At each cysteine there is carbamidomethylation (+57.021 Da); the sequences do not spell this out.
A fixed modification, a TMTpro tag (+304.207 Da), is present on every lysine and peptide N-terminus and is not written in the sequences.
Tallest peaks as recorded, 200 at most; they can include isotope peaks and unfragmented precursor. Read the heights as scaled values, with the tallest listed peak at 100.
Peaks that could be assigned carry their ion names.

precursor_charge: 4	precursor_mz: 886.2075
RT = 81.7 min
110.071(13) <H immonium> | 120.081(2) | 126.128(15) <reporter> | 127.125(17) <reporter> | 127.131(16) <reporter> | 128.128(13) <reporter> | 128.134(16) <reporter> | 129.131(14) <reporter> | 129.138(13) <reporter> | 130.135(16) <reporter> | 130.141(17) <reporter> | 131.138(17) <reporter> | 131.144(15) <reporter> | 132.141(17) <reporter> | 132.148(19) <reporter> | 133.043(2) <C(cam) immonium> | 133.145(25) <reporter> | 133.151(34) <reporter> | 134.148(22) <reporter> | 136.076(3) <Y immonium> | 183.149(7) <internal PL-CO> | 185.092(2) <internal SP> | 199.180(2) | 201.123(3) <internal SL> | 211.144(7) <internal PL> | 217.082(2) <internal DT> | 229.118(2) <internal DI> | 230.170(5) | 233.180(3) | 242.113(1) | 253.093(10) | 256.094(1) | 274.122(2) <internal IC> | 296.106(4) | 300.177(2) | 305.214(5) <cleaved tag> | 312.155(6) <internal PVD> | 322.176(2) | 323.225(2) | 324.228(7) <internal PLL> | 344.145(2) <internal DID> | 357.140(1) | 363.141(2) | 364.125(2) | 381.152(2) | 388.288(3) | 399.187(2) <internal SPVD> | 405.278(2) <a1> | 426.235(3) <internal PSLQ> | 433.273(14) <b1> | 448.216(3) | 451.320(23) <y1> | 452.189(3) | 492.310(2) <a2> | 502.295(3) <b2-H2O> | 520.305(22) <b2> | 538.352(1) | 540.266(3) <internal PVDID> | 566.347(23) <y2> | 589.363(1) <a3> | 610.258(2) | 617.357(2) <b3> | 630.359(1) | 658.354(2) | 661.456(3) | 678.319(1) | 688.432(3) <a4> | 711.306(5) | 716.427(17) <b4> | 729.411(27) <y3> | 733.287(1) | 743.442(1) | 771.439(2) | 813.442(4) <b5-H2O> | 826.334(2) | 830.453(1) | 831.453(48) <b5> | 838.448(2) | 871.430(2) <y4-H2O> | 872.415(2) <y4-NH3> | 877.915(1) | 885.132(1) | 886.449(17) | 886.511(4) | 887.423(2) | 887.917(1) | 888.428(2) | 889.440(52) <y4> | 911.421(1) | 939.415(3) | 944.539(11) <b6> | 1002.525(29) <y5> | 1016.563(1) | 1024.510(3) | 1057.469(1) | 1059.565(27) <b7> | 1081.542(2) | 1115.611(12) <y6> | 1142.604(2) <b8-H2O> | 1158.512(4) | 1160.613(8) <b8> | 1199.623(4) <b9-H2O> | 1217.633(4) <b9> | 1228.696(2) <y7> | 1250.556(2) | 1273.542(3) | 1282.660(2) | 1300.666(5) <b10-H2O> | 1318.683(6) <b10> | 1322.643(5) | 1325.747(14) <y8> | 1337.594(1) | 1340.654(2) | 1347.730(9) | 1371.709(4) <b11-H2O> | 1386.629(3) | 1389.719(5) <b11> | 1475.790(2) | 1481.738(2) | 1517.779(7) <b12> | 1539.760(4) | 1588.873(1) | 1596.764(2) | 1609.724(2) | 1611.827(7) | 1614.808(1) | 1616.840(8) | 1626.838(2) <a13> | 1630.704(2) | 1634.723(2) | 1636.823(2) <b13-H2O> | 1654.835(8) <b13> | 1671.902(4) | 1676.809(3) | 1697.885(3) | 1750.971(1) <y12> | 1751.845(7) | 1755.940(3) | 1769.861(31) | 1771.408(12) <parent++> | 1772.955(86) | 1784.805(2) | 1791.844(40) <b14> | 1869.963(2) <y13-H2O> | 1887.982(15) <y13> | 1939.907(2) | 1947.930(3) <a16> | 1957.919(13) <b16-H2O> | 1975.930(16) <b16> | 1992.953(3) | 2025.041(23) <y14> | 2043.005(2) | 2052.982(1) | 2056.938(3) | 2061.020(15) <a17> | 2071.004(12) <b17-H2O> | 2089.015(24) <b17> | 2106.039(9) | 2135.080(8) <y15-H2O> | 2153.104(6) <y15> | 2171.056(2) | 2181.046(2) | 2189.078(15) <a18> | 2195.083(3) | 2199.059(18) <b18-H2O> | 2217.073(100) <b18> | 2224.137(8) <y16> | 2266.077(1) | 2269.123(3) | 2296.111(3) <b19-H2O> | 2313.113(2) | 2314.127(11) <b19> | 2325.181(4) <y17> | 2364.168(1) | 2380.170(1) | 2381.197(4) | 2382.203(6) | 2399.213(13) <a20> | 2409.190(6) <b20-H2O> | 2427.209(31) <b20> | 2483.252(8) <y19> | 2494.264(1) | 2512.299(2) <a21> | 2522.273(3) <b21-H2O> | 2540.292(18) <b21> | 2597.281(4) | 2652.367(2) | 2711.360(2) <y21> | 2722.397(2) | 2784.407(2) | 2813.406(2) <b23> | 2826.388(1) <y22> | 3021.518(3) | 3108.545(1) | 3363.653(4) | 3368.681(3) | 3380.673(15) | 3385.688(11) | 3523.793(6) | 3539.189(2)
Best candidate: QSPVDIDTGTAQHDPSLQPLLICYDK with a sodium ion in place of a proton (+21.982 Da); the site is not settled
Confidence: 90%
Next best: none
From protein: Carbonic anhydrase 2 (Ca2, P27139) | Protein's organism: Rattus norvegicus

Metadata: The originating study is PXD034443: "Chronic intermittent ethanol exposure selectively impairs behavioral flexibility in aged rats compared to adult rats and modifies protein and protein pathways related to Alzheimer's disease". Biological source: Rattus norvegicus. Experimental condition: material: hippocampus; time: young adult (8 weeks old at start); tmt mix: ethanol gavage and water gavage rats; fraction: 22. Proteins were digested with trypsin. The peptides were measured on Q Exactive HF.